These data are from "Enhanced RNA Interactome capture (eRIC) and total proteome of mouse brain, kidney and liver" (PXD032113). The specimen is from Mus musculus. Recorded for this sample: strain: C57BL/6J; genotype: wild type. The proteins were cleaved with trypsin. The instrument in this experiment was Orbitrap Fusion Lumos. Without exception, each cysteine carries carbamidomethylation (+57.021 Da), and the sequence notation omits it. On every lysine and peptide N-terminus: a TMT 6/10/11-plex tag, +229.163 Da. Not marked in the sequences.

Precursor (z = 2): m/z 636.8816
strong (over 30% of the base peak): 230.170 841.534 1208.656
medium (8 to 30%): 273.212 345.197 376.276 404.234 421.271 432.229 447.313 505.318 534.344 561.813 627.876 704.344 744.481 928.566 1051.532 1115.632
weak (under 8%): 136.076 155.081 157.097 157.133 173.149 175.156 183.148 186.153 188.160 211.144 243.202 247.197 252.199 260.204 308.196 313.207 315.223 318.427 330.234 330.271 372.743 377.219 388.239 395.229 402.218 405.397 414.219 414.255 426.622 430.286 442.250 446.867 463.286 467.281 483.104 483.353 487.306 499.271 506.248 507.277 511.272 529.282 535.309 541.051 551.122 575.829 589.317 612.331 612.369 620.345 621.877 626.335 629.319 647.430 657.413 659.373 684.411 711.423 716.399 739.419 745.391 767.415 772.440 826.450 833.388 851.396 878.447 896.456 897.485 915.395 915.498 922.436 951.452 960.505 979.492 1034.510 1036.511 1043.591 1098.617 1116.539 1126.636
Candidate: DSPPISAK (99%)
Calculated mass: 1271.7491 Da
Share of listed intensity explained: 48%
Bond coverage: 7 of 7
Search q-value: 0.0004
From protein: Dystonin (Dst, Q91ZU6)
Order not shown by the fragments: none
Peak labels:
m/z 230.170: cleaved tag
m/z 308.196: int PPI
m/z 345.197: b1
m/z 372.743: y5++
m/z 376.276: y1
m/z 395.229: int SPPI
m/z 404.234: a2
m/z 414.219: b2-H2O
m/z 421.271: y6++
m/z 430.286: y2-NH3
m/z 432.229: b2
m/z 447.313: y2
m/z 511.272: b3-H2O
m/z 529.282: b3
m/z 534.344: y3
m/z 626.335: b4
m/z 627.876: p-H2O++
m/z 647.430: y4
m/z 711.423: a5
m/z 739.419: b5
m/z 744.481: y5
m/z 826.450: b6
m/z 841.534: y6
m/z 897.485: b7
m/z 928.566: y7